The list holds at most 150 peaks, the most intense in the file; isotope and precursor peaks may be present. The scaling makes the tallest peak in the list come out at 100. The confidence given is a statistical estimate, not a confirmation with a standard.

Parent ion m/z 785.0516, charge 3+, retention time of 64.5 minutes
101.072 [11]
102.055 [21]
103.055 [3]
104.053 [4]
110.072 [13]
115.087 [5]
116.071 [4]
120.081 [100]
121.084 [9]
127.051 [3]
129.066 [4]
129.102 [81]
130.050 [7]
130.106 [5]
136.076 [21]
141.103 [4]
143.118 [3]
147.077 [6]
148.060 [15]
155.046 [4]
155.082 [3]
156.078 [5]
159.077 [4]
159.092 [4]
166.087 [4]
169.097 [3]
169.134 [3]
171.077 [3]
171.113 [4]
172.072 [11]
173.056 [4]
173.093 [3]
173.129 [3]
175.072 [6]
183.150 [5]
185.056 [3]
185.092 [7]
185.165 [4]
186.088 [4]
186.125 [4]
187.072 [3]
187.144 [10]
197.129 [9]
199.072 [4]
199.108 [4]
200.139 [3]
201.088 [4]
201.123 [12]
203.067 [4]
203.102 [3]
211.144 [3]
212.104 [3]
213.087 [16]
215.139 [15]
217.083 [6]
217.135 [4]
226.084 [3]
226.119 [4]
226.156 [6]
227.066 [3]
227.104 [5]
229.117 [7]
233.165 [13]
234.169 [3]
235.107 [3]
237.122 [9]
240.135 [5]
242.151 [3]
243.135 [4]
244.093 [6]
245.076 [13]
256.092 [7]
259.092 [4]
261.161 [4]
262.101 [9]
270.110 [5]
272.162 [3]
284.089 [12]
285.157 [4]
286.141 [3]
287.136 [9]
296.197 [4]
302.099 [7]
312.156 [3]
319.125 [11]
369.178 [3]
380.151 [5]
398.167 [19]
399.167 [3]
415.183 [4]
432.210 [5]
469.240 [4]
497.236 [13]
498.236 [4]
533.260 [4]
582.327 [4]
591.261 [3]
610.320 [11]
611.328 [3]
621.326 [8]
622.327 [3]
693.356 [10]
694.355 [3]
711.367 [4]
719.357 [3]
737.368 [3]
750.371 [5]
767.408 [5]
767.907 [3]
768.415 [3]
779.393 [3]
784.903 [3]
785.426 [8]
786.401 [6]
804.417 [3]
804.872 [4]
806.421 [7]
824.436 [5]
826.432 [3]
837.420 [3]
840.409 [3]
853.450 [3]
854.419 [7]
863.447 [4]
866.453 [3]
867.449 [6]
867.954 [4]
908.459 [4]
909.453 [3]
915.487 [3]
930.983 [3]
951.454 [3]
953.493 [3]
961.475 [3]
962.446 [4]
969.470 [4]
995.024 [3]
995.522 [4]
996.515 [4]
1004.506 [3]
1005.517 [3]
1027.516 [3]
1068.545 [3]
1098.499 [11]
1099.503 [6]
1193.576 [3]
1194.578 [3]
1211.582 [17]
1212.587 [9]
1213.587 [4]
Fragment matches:
y1 +E 148.06
y3 +GN 319.13
y4 +I 432.21
y5 +T 533.26
b2 +SS 175.07
b3 +S 262.10
b6 +SLE 591.26
b7 +K 719.36
b10 +SYE 1098.50
b11 +L 1211.58
b15²⁺ 804.87
b16²⁺ +V 854.42
b18²⁺ +IT 961.48
y1-H2O 130.05
y2-NH3 245.08
y3-NH3 302.10
y4-NH3 415.18
y10-H2O 1027.52
b3-H2O 244.09
b9-H2O 951.45
b11-H2O 1193.58
a2 147.08
immonium Q 101.07
immonium E 102.06
immonium Y 136.08
b10 M+1 1099.50
b11-H2O M+1 1194.58
b11 M+1 1212.59
b11 M+2 1213.59
Matches:
1. SSSSLEKSYELPDGQVITIGNE (very high)
PTMs: none
Formula: C100H161N25O40
Precursor mass error: -0.1 ppm
Bonds covered: 12 of 21
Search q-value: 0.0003
Stretches of unproven order: S4-E6, S8-E10, P12-Q15, G20-N21

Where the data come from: The sample was prepared from Siniperca chuatsi. Fish homogenised in 0.01 M HCl, ethanol precipitation of protein, desalting, lyophilisation, Oasis HLB and MCX cleanup; Easy-nLC 1200 C18 90 min gradient, Q Exactive HF-X positive mode, m/z 350-1500, data-dependent top-20 MS/MS. Sample details: material: fermented fish (Chouguiyu); treatment: spontaneous fermentation; time: 8 days fermentation; extract: peptide extract (0.01 M HCl, ethanol deproteinised). The peptides were measured without protease digestion. Fragment ions were generated by HCD.